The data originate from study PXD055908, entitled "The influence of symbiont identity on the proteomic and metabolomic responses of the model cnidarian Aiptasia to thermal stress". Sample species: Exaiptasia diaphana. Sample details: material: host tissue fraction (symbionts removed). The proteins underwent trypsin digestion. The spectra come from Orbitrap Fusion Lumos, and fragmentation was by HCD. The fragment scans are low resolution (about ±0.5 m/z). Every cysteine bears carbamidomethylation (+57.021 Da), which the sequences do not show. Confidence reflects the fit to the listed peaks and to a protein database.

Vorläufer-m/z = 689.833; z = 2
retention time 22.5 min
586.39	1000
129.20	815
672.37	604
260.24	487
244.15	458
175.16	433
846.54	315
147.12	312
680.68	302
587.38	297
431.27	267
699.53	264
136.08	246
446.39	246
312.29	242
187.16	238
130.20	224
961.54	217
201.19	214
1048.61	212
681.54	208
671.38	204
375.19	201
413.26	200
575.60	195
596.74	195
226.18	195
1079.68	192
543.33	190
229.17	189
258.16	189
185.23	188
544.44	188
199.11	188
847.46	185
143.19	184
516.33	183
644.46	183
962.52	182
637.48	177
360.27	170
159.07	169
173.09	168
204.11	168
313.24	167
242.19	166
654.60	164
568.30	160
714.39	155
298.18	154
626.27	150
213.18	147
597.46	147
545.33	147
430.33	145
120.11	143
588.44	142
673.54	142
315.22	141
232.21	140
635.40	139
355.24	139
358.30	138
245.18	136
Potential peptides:
1. ADGSSDFLPEKGR: near certain, 99%
Mods: none | Elemental formula: C58H91N17O22 | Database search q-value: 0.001 | Residues the ladder does not order: P9-E10
Ion assignments:
m/z 175.16: y_1
m/z 232.21: y_2
m/z 360.27: y_3
m/z 586.39: y_5
m/z 699.53: y_6
m/z 846.54: y_7
m/z 961.54: y_8
m/z 1048.61: y_9
m/z 654.60: y_12^2
m/z 187.16: b_2
m/z 244.15: b_3
m/z 226.18: b_3-H2O
m/z 159.07: a_2
m/z 568.30: y_10^2 or y_5-H2O
m/z 680.68: p-H2O^2
m/z 120.11: immonium F
m/z 587.38: y_5 13C
m/z 847.46: y_7 13C